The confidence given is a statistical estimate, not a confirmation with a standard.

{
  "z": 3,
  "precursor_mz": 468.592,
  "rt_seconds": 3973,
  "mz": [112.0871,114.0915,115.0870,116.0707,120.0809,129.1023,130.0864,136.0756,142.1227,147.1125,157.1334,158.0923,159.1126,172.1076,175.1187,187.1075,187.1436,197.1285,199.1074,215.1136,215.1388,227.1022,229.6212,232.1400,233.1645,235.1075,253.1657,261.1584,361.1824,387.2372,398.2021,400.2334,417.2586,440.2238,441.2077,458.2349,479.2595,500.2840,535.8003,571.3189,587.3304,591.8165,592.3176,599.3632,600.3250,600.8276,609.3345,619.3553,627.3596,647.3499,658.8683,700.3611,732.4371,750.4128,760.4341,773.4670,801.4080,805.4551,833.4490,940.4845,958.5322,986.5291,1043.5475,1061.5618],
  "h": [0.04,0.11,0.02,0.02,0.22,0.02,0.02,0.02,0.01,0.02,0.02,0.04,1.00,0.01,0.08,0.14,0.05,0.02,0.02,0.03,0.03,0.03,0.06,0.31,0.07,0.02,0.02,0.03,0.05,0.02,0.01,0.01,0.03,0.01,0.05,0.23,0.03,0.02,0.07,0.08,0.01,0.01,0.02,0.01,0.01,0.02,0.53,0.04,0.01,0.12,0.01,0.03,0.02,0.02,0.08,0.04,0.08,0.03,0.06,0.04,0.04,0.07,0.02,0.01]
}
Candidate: SVFLRTELPEGR
How sure: confident, 99%
Mods: none | Share of listed intensity explained: 77% | Measured neutral mass: 1402.754 Da
Identified fragments: {"y1": 175.1187, "y2": 232.1400, "y3": 361.1824, "y4": 458.2349, "y4 2+": 229.6212, "y5": 571.3189, "y6": 700.3611, "y7": 801.4080, "y8 2+": 479.2595, "y9 2+": 535.8003, "y10 2+": 609.3345, "y11 2+": 658.8683, "b2": 187.1075, "b7": 833.4490, "y1-NH3": 158.0923, "y2-NH3": 215.1136, "y4-H2O": 440.2238, "y4-NH3": 441.2077, "y8-NH3": 940.4845, "y10-H2O 2+": 600.3250, "a2": 159.1126, "a7": 805.4551, "internal-PE-CO": 199.1074, "internal-PE": 227.1022, "internal-FL-CO": 233.1645, "internal-FL": 261.1584, "internal-FLR": 417.2586, "internal-LRTE": 500.2840, "immonium R-NH3": 112.0871, "immonium F": 120.0809}

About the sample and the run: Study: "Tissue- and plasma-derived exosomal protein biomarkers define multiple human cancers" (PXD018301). Species in the dataset: Homo sapiens and Mus musculus. Exosomes from conditioned media were isolated by sequential centrifugation and 100,000 xg ultracentrifugation; proteins were reduced, alkylated, and digested with LysC/trypsin, desalted on C18, and analysed by nano-LC-MS/MS on Q Exactive instruments. Conditions of this sample: strain: Pan02 (pancreatic cancer cell line); material: exosomes from cell culture supernatant; extract: sequential ultracentrifugation, tryptic digest. Proteins were digested with trypsin. Fragmentation was carried out by HCD.